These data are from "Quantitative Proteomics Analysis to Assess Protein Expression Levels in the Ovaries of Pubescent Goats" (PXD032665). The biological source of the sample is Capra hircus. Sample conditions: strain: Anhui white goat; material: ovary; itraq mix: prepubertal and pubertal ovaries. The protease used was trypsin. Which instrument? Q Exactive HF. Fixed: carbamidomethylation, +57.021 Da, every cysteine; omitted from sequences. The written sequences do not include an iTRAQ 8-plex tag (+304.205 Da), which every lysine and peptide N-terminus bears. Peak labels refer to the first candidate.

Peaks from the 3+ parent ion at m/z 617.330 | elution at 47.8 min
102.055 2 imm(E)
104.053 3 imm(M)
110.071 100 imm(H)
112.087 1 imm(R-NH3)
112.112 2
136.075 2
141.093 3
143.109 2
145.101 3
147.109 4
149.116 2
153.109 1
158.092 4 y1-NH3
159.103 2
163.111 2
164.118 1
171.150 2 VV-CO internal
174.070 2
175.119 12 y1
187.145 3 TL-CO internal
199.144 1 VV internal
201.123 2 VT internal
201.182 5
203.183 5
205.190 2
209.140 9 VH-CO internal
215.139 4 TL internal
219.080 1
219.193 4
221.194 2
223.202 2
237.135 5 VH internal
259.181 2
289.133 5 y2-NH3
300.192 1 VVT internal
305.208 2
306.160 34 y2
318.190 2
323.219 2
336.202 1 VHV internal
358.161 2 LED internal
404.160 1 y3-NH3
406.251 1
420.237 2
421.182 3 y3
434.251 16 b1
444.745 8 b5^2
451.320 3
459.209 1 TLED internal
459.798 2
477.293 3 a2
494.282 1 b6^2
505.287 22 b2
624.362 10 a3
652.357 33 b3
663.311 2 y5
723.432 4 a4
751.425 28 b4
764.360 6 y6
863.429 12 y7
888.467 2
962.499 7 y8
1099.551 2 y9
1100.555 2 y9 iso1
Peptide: EAFVHVVTLEDMR - secure, 99%
Modifications: only the fixed ones
Intensity explained: 84%
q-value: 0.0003
Neutral mass: 1848.968 Da